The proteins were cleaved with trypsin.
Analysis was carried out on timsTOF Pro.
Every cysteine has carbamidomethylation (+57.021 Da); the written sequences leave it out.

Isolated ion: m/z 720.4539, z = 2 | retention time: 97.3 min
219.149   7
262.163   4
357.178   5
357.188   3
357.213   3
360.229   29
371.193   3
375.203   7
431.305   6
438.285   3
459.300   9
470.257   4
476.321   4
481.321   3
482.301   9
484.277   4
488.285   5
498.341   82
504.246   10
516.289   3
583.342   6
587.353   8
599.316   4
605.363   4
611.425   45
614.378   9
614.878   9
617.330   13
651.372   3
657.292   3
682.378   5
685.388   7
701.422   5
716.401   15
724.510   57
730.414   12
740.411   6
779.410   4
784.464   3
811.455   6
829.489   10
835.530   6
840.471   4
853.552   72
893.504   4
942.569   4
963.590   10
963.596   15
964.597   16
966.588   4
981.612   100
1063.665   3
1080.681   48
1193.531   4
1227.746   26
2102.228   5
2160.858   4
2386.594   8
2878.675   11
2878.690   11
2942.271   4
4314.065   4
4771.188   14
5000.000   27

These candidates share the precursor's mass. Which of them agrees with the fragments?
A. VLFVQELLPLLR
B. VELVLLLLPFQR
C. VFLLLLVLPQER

VLFVQELLPLLR, choice A. Matched b and y ions by option: 14 for A, 0 for B and 2 for C.

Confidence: 99%
Identified fragments: 357.178: internal VQE, 360.229: b3, 371.193: internal QEL, 375.203: internal FVQ, 431.305: a4, 459.300: b4, 482.301: y8-H2O++, 484.277: internal QELL, 488.285: internal LFVQ, 498.341: y4, 504.246: internal FVQE, 587.353: b5, 611.425: y5, 614.378: y10++, 614.878: y10++ iso1, 716.401: b6, 724.510: y6, 829.489: b7, 853.552: y7, 942.569: b8, 963.596: y8-H2O, 964.597: y8-H2O iso1, 981.612: y8, 1080.681: y9, 1227.746: y10